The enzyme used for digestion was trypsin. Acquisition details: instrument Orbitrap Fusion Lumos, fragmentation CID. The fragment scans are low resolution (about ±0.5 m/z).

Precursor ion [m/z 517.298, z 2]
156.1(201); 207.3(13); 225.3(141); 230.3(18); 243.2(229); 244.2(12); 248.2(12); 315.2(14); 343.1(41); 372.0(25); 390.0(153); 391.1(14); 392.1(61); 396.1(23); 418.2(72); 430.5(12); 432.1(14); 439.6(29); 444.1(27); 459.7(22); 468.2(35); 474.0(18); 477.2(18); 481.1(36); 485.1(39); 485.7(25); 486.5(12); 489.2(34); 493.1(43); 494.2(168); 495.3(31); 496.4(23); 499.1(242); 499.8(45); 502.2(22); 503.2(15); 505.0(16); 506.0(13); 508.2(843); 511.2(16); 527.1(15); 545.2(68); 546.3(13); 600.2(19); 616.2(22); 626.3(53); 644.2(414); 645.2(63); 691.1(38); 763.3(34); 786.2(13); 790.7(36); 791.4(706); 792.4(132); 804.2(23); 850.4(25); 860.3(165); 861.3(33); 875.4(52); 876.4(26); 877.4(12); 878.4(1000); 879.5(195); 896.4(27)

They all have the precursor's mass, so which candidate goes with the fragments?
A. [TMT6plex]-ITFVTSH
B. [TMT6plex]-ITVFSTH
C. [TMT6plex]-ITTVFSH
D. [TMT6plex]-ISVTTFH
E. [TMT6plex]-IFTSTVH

Option C: [TMT6plex]-ITTVFSH. Match counts for b and y ions: 7 for A, 5 for B, 11 for C, 6 for D and 4 for E.

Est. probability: 0.99
Fragment ions:
390.0	y3
489.2	y4
691.1	y6
343.1	b1
444.1	b2
545.2	b3
644.2	b4
791.4	b5
878.4	b6
372.0	y3-H2O
626.3	b4-H2O
860.3	b6-H2O
616.2	a4
763.3	a5
850.4	a6
508.2	parent-H2O++
391.1	y3 isotope
546.3	b3 isotope
645.2	b4 isotope
792.4	b5 isotope
861.3	b6-H2O isotope
879.5	b6 isotope